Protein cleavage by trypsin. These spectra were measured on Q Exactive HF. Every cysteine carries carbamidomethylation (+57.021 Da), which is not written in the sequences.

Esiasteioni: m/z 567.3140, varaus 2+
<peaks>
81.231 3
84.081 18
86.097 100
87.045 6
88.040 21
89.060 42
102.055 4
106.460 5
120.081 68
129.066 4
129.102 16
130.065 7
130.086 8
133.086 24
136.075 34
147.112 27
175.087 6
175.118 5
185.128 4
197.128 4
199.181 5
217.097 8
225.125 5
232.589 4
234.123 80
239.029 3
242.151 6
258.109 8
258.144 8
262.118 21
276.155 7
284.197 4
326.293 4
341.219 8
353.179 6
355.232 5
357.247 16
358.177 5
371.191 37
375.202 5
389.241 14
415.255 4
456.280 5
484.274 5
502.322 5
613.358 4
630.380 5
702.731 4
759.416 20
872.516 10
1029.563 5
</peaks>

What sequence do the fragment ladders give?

Converting the precursor at m/z 567.3140 (2+) to neutral mass gives 1132.613 Da.

y ladder, read from the C-terminal end, beginning with water plus a proton (19.018):
y1 147.112: +128.094 = K
y2 276.155: +129.043 = E
y3 389.241: +113.086 = L/I
y4 502.322: +113.081 = L/I
y5 630.380: +128.058 = Q
y6 759.416: +129.036 = E
y7 872.516: +113.100 = L/I
The whole peptide (MH+) lies 261.10 above the last y ion, matching a gap that may be F + N (this step gives no order)

b ladder, read from the N-terminal end, beginning with a proton (1.007):
b2 262.118: +261.111 = a gap that may be F + N (this step gives no order)
b3 375.202: +113.084 = L/I

Putting the steps together: [261.111 Da]LEQLLEK. This is not a full sequence. Leu and Ile weigh the same, so both are written L.

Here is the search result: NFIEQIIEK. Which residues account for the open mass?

Gap 261.111 -> NF (261.111)
Total: 1132.613 Da calculated, 1132.613 Da from the precursor.

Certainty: confident
Peak assignments: [(84.081, "K-NH3 immonium"), (86.097, "L/I immonium"), (102.055, "E immonium"), (120.081, "F immonium"), (129.102, "y1-H2O"), (130.086, "y1-NH3"), (147.112, "y1"), (234.123, "a2"), (242.151, "int. QI"), (258.109, "int. EQ"), (258.144, "y2-H2O"), (262.118, "b2"), (276.155, "y2"), (353.179, "int. IEQ-H2O"), (355.232, "int. QII"), (358.177, "b3-NH3"), (371.191, "int. IEQ"), (375.202, "b3"), (389.241, "y3"), (484.274, "int. IEQI"), (502.322, "y4"), (613.358, "y5-NH3"), (630.380, "y5"), (759.416, "y6"), (872.516, "y7")]